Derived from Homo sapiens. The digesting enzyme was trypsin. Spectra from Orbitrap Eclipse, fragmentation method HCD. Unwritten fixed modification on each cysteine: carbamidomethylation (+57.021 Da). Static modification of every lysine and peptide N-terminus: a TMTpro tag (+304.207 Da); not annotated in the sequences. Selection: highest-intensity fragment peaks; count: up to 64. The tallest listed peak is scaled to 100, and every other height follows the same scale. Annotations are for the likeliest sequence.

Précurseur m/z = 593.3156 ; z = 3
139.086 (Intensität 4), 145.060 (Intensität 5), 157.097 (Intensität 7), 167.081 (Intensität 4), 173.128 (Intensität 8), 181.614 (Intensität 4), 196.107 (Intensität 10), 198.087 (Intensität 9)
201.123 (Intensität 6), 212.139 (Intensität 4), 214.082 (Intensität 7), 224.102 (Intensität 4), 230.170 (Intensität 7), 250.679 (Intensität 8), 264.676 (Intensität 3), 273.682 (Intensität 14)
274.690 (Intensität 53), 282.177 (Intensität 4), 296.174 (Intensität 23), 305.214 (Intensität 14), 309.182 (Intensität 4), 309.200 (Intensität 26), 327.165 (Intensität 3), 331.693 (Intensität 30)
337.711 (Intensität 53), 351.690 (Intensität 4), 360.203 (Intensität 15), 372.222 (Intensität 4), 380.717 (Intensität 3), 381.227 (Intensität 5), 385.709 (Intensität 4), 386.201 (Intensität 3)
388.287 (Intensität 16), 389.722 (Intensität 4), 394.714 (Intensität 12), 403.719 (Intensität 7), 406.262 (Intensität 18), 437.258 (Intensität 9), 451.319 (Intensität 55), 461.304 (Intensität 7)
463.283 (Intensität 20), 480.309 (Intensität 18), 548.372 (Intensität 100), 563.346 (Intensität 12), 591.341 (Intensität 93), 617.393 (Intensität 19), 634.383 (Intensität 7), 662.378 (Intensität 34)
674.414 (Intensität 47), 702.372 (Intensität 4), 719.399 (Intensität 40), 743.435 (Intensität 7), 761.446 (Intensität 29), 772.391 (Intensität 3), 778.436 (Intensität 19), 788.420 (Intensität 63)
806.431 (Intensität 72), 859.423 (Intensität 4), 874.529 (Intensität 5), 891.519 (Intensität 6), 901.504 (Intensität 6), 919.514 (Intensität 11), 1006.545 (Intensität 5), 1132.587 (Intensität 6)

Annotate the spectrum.
451.319 y1 +K
548.372 y2 +P
274.690 y2(2+)
772.391 y4 +GS[Phospho]
859.423 y5 +S
406.262 b1 +T
463.283 b2 +G
591.341 b3 +Q
662.378 b4 +A
719.399 b5 +G
806.431 b6 +S
919.514 b7 +L
1006.545 b8 +S
617.393 y3-H3PO4
309.200 y3-H3PO4(2+)
674.414 y4-H3PO4
337.711 y4-H3PO4(2+)
761.446 y5-H3PO4
381.227 y5-H3PO4(2+)
874.529 y6-H3PO4
702.372 b5-NH3
788.420 b6-H2O
901.504 b7-H2O
1132.587 b10-H3PO4
563.346 a3
634.383 a4
778.436 a6
891.519 a7
145.060 internal-GS
173.128 internal-SL-CO
201.123 internal-SL
305.214 cleaved tag

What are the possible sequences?
1. TGQAGSLSGS[Phospho]PK (confident)

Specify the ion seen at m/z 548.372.
m/z 548.372 represents y2, namely the last 2 residues (PK), charge 1+.

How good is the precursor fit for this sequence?
Calculation gives m/z 593.3162, hence an error of -1.0 ppm.

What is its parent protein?
MYND-type zinc finger-containing chromatin reader ZMYND8 (ZMYND8, Q9ULU4), residues 481 to 492.

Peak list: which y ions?
y1, y2, y4 and y5.